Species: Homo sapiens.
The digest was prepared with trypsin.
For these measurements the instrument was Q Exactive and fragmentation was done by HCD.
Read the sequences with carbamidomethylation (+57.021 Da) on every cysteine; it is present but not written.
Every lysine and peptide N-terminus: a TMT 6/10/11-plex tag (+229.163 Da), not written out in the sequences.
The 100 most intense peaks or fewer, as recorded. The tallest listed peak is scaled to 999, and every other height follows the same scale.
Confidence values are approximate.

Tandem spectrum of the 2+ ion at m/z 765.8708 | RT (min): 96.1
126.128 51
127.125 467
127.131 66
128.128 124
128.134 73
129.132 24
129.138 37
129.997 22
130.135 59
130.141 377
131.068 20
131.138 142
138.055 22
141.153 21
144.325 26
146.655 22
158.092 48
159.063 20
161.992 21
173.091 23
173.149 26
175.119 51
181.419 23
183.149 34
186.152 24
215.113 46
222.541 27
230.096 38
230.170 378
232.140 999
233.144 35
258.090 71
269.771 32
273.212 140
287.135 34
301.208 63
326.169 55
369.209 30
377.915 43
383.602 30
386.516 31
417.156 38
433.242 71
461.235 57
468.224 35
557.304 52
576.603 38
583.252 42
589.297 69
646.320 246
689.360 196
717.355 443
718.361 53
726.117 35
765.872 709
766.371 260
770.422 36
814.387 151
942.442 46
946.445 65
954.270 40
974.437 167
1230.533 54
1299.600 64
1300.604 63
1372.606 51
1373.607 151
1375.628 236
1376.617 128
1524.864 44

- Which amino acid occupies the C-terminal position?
  That is arginine (R).

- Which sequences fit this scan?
  ACQGAPCPIDGR, 99%

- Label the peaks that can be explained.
  - y1, 175.119
- y2, 232.140
- y5, 557.304
- y7, 814.387
- y9, 942.442
- y11, 1230.533
- b1, 301.208
- b2, 461.235
- b3, 589.297
- b4, 646.320
- b5, 717.355
- b7, 974.437
- b10, 1299.600
- y1-NH3, 158.092
- y2-NH3, 215.113
- a1, 273.212
- a2, 433.242
- a5, 689.360
- a7, 946.445
- precursor++, 765.872
- int(PC-CO), 230.096
- int(PC), 258.090
- int(PID), 326.169
- int(CQGA), 417.156
- int(PCPI), 468.224
- int(PCPID), 583.252
- intact tag, 230.170
- reporter, 126.128
- reporter, 127.125
- reporter, 127.131
- reporter, 128.128
- reporter, 128.134
- reporter, 129.132
- reporter, 129.138
- reporter, 130.135
- reporter, 130.141
- reporter, 131.138
- y2 M+1, 233.144
- b5 M+1, 718.361
- precursor++ M+1, 766.371
- b10 M+1, 1300.604

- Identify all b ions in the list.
  b1, b2, b3, b4, b5, b7 and b10.

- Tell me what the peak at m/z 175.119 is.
  The identity of the m/z 175.119 peak is y1: the last residue (R), charge 1+.